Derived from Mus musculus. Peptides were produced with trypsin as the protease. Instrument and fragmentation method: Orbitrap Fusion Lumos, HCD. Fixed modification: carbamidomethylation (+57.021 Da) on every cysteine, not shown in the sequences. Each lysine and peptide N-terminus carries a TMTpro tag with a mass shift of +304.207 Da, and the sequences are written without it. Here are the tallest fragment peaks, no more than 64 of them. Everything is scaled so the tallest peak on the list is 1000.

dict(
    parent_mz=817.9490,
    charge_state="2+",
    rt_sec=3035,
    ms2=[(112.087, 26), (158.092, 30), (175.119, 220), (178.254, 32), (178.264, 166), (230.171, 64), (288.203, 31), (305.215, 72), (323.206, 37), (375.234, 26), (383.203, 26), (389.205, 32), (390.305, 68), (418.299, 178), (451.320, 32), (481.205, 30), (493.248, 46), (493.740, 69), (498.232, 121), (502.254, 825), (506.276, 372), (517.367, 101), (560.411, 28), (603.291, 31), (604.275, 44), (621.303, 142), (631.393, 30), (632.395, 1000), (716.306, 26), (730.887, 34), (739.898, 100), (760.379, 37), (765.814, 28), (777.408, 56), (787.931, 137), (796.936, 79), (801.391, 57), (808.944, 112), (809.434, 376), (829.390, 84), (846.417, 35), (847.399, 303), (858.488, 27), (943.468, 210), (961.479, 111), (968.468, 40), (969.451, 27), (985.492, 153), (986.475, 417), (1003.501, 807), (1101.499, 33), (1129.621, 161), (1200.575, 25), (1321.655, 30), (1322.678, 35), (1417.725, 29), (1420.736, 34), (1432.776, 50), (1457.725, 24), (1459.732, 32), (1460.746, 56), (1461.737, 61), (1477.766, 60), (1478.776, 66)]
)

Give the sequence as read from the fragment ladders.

At charge 2+, a precursor m/z of 817.9490 gives a neutral mass of 1633.883 Da.

y series from the C-terminal end, starting value H2O + H+ (19.018):
y1 175.119: +156.101 = R
y2 288.203: +113.084 = L/I
y3 375.234: +87.031 = S
y4 506.276: +131.042 = M
y5 621.303: +115.027 = D
y6 777.408: +156.105 = R
y8 1003.501: +226.093 = possibly E + P
Gap from the last y ion to MH+: 631.39 = a gap, left open

b ions in order from the N-terminus, measured from a proton (1.007):
b1 418.299: +417.292 = L/I with the terminal +304.21
b2 517.367: +99.068 = V
b3 632.395: +115.028 = D
b5 858.488: +226.093 = possibly E + P
b7 1129.621: +271.133 = possibly D + R

These steps get as far as LVD{226.093}RDMSLR, leaving the gaps open. Read L as L or I.

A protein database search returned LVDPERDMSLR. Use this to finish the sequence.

Gap 226.093 -> PE (226.095)
Whole peptide: calculated 1633.878 Da, measured 1633.883.

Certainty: 99%
Fragment matches: 175.119 [y1], 288.203 [y2], 375.234 [y3], 506.276 [y4], 621.303 [y5], 777.408 [y6], 389.205 [y6²⁺], 1003.501 [y8], 502.254 [y8²⁺], 418.299 [b1], 517.367 [b2], 632.395 [b3], 858.488 [b5], 1129.621 [b7], 730.887 [b10²⁺], 158.092 [y1-NH3], 603.291 [y5-H2O], 604.275 [y5-NH3], 760.379 [y6-NH3], 985.492 [y8-H2O], 986.475 [y8-NH3], 493.248 [y8-H2O²⁺], 493.740 [y8-NH3²⁺], 1101.499 [y9-NH3], 1200.575 [y10-NH3], 390.305 [a1], 808.944 [precursor-H2O²⁺], 809.434 [precursor-NH3²⁺], 383.203 [internal PER], 498.232 [internal DPER], 716.306 [internal PERDMS], 112.087 [Imm-R-NH3], 305.215 [whole tag]